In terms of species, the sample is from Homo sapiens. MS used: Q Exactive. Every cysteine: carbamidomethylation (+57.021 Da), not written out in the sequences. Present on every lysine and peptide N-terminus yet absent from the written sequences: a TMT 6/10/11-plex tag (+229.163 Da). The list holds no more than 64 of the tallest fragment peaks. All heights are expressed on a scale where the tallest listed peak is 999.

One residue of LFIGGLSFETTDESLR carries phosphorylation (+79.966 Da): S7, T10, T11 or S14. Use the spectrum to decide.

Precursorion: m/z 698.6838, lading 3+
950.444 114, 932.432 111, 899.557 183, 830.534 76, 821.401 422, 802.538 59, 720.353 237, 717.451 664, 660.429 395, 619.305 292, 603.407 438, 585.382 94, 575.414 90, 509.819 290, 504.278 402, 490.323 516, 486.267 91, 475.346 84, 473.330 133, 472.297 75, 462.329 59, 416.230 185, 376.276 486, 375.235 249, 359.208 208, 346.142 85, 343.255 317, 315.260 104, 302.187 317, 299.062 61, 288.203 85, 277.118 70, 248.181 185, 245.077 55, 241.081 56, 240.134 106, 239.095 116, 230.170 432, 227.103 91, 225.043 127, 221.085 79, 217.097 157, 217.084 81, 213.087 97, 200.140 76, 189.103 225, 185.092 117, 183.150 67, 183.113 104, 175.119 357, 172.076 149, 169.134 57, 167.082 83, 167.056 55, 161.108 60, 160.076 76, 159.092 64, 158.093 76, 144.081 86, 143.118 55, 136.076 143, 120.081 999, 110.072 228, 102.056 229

Site: S7. Peptide: LFIGGLS(ph)FETTDESLR. There is a fit between y7 at 821.401 and y8 at 950.444 and S7, and none between y7 at 821.401 and y8 at 950.444 and T10. Ion evidence (y6 at 720.353, y7 at 821.401 and y8 at 950.444) fits S7, not T11. ion(s): y4 at 504.278, y5 at 619.305 and y7 at 821.401 | fits: S7 | does not fit: S14.

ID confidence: 99%
Fragment matches:
y1	175.119
y2	288.203
y3	375.235
y4	504.278
y5	619.305
y6	720.353
y7	821.401
y8	950.444
b1	343.255
b2	490.323
b3	603.407
b4	660.429
b5	717.451
b6	830.534
y1-NH3	158.093
y4-H2O	486.267
y8-H2O	932.432
b7-H3PO4	899.557
a1	315.260
a2	462.329
a3	575.414
a6	802.538
internal-TD	217.084
internal-DE	245.077
internal-FE	277.118
imm E	102.056
imm F	120.081
whole tag	230.170